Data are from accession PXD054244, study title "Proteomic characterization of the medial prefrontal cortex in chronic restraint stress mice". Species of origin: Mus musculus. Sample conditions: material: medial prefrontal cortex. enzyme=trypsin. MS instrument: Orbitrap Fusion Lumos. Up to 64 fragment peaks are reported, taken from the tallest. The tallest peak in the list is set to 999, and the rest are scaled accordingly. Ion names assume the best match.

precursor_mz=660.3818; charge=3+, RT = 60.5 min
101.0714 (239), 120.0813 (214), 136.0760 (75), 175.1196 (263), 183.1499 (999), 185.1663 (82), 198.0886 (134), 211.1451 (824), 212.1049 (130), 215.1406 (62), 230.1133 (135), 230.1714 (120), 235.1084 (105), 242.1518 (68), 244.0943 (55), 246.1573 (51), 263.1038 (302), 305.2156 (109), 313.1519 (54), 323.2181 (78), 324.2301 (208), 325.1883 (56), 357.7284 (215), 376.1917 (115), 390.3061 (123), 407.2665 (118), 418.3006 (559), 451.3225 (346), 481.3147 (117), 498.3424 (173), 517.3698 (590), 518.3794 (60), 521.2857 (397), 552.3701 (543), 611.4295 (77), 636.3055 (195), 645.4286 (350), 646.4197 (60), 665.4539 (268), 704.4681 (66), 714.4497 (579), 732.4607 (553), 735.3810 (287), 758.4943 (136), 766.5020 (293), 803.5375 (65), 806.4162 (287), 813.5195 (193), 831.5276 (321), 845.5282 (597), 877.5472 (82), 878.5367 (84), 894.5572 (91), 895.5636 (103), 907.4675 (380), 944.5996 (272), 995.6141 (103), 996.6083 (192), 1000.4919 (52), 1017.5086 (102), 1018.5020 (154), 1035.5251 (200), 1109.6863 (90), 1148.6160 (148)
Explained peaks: b(2) (517.37) | b(4)-H2O (714.45) | b(1) (418.30) | b(4) (732.46) | y(4) (521.29) | y(8) (907.47) | b(3) (645.43) | b(5) (831.53) | y(6) (735.38) | y(7) (806.42) | y(1) (175.12) | Imm-Q (101.07) | Imm-F (120.08) | y(9) (1035.53) | b(5)-H2O (813.52) | y(9)-NH3 (1018.50) | y(10) (1148.62) | internal QT (230.11) | internal QT-H2O (212.10) | a(1) (390.31) | whole tag (305.22) | y(9)-H2O (1017.51) | internal IQ (242.15) | a(4) (704.47) | a(5) (803.54) | internal DQ (244.09) | y(2) (246.16)
Peptide call: [TMTpro]-IVQSVIQTAVDQFAR [0.99]
Mods: a TMTpro tag on the N-terminus
Chemical formula: C82[13C]7H148N22[15N]2O26
Matched intensity: 47%
Bond coverage: 12 of 14
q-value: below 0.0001
Protein's organism: Mus musculus
Neutral mass: 1978.124 Da
Stretches of unproven order: V10-D11, Q12-F13